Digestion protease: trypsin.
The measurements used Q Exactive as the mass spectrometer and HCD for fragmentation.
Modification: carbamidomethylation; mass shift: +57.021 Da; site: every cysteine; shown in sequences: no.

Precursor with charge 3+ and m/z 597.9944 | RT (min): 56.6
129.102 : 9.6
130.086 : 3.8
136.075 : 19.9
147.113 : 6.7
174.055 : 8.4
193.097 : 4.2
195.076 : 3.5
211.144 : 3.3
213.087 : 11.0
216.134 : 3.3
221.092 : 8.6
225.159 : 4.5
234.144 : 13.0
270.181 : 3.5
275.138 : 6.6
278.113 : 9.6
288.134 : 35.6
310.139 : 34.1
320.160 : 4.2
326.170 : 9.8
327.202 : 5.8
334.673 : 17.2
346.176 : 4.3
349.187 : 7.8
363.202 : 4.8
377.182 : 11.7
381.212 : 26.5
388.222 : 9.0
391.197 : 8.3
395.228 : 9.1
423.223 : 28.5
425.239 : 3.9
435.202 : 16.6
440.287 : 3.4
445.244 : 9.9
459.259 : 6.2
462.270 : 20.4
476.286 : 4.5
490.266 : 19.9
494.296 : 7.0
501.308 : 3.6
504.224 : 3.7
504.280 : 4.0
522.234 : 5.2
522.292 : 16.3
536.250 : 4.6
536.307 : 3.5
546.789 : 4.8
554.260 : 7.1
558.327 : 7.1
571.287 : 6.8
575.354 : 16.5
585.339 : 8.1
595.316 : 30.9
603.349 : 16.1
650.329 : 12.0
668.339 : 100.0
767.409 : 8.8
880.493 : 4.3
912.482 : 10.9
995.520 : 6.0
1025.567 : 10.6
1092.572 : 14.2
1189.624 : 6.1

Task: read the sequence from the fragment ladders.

The 3+ precursor ion, m/z 597.9944, has neutral mass 1790.961 Da.

y ions in order from the C-terminus, measured from water plus a proton (19.018):
y1 147.113: +128.095 = K
y2 234.144: +87.031 = S
y3 381.212: +147.068 = F
y4 571.287: +190.075 = W(+3.99)
y5 668.339: +97.052 = P
y6 767.409: +99.070 = V
y7 880.493: +113.084 = L/I
y8 995.520: +115.027 = D
y9 1092.572: +97.052 = P
y10 1189.624: +97.052 = P
Remainder from the last y ion to MH+: 602.34 = residues left unassigned

b ions: N-terminus first, starting mass one proton (1.007):
b? 391.197: +390.190 = residues left unassigned
b? 490.266: +99.069 = V
b? 603.349: +113.083 = L/I
b? 912.482: +309.133 = residues left unassigned
b? 1025.567: +113.085 = L/I

The steps fix (390.190 Da)VLPPDLVPW[Trp->Kynurenin]FSK, where a mass stands for residues that they leave open. L is written for L/I.

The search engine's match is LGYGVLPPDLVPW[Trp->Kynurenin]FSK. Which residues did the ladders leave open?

- LGYG: calculated 390.190, observed 390.190
Total: 1790.961 Da calculated, 1790.961 Da from the precursor.

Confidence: 0.90
Identified fragments:
y1 147.113
y2 234.144
y3 381.212
y4 571.287
y5 668.339
y5++ 334.673
y6 767.409
y7 880.493
y8 995.520
y9 1092.572
y9++ 546.789
y10 1189.624
y10++ 595.316
b4 391.197
b5 490.266
b6 603.349
b9 912.482
b10 1025.567
y1-H2O 129.102
y1-NH3 130.086
y2-H2O 216.134
y3-H2O 363.202
y4-NH3 554.260
y5-H2O 650.329
b6-H2O 585.339
a5 462.270
a6 575.354
internal-GY-CO 193.097
internal-LP 211.144
internal-PD 213.087
internal-GY 221.092
internal-GVL 270.181
internal-GYG 278.113
internal-PW[Trp->Kynurenin] 288.134
internal-PPD 310.139
internal-YGV 320.160
internal-PDL 326.170
internal-GYGV 377.182
internal-LPPD 423.223
internal-PDLV 425.239
internal-PW[Trp->Kynurenin]F 435.202
internal-PW[Trp->Kynurenin]FS 522.234
internal-PPDLV 522.292
immonium Y 136.075